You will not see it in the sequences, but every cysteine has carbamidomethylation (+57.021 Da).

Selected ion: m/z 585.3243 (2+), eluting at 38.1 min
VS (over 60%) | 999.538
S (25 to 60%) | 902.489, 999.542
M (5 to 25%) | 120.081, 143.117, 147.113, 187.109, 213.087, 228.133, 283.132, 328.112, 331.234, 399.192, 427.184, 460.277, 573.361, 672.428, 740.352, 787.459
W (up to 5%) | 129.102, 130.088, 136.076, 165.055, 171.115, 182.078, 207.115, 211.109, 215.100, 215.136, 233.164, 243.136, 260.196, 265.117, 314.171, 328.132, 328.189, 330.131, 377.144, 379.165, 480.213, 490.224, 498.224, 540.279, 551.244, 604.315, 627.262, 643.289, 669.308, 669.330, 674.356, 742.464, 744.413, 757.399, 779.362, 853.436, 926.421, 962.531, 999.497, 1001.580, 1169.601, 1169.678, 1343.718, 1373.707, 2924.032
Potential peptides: {"GLPDDVIEALK": 0.99}
PTMs: none
Theoretical neutral mass: 1168.6340 Da
Cleavages seen: 9 of 10
Neutral mass: 1168.634 Da
Peaks accounted for:
999.54,y9
902.49,y8
787.46,y7
328.11,internal PDD
143.12,a2
573.36,y5
427.18,internal PDDV
460.28,y4
147.11,y1
331.23,y3
213.09,internal PD
672.43,y6
243.14,internal IE
314.17,internal IEA
129.10,y1-H2O
260.20,y2
328.19,internal DVI
669.31,internal PDDVIE
130.09,y1-NH3
498.22,b5
330.13,internal DDV
480.21,b5-H2O
171.12,b2

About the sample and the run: The sample derives from Schistosoma haematobium. Sample conditions: strain: Egyptian strain. Enzyme: trypsin. The data come from TripleTOF 5600.